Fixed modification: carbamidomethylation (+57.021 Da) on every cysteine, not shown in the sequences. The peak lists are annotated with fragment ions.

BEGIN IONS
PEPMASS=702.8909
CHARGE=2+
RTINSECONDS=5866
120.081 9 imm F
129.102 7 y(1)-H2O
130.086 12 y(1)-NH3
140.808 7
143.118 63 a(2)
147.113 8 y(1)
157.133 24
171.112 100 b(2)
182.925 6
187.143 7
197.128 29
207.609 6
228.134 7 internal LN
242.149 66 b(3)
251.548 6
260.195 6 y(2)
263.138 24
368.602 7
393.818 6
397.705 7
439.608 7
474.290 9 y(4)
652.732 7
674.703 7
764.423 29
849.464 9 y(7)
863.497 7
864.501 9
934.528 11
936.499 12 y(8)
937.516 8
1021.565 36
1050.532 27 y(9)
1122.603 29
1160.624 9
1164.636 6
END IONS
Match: GLALNSFDLDVIK
Confidence in the match: 99%
Modified residues: none
Precursor error: +0.9 ppm
Backbone bonds with an ion: 8 of 12
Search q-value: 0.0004
Protein match: Damage response protein 1 (DAP1, Q12091)
Protein's organism: Saccharomyces cerevisiae
Neutral mass: 1403.767 Da
Residues whose order the peaks leave open: G1-L2, F7-L9, D10-V11

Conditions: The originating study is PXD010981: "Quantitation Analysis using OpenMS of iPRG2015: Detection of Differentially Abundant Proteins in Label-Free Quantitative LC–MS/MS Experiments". The sample comes from Saccharomyces cerevisiae. Benchmark study testing how statistical analysis affects the detection of differentially abundant proteins in label-free LC-MS/MS. Four samples with a constant yeast tryptic digest background were spiked with six proteins at different known amounts, and each sample was analysed in three acquisitions. This project holds the OpenMS analysis exported to mzTab. Experimental condition: strain: S288c (ATCC 204508); material: tryptic digest of whole cells with spiked-in protein digests; spike-in mixture: sample 1. Digested with trypsin. MS/MS on Q Exactive, fragmentation by HCD.